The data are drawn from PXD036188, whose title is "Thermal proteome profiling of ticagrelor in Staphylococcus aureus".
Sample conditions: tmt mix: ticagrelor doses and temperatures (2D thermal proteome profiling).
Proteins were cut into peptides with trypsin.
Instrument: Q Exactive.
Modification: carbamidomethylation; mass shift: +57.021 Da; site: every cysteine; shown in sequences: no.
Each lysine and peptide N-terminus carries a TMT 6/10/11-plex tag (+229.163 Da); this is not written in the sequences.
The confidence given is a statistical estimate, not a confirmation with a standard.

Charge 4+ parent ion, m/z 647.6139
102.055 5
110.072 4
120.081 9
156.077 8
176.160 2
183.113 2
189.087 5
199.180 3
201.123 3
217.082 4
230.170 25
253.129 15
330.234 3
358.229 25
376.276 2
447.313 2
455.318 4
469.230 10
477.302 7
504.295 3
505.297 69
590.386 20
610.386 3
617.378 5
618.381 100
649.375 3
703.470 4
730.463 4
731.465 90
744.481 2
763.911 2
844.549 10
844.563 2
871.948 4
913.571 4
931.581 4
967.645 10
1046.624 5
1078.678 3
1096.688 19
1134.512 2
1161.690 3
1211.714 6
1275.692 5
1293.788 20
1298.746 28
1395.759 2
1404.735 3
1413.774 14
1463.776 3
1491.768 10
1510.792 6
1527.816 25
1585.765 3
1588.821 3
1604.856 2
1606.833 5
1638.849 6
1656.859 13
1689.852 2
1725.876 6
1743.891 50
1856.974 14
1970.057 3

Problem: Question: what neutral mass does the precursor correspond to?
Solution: By the relation M = (m/z − 1.00728) × 4, M is 2586.426 Da.

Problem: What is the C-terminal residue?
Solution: H, histidine.

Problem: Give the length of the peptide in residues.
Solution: Residues: 16.

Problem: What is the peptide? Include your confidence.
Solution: QFILISENDSDEKKPH
How sure: 0.99
Other possibilities: none close

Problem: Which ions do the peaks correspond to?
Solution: Imm-E at 102.055, Imm-H at 110.072, Imm-F at 120.081, y1 at 156.077, int IS-H2O at 183.113, int SE-CO at 189.087, int IS at 201.123, int SE at 217.082, intact tag at 230.170, y2 at 253.129, a1 at 330.234, b1 at 358.229, int KP at 455.318, a2 at 477.302, b2 at 505.297, a3 at 590.386, y3 at 610.386, b3 at 618.381, a4 at 703.470, b4 at 731.465, b5 at 844.549, int EKK at 844.563, b6-H2O at 913.571, b6 at 931.581, y4 at 967.645, y5-H2O at 1078.678, y5 at 1096.688, y6 at 1211.714, y7 at 1298.746, y8-H2O at 1395.759, y8 at 1413.774, y9-NH3 at 1510.792, y9 at 1527.816, y10-H2O at 1638.849, y10 at 1656.859, y11-H2O at 1725.876, y11 at 1743.891, y12 at 1856.974, y13 at 1970.057

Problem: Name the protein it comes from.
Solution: DUF2750 domain-containing protein (ACR79_10865, W8U450), residues 138 to 153; the same sequence is also encoded elsewhere (other genes: 2).

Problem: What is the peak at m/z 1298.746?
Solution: Ion: y7. m/z: 1298.746. Corresponds to the last 7 residues (SDEKKPH), charge 1+.

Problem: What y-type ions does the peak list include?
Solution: y1, y2, y3, y4, y5, y6, y7, y8, y9, y10, y11, y12 and y13.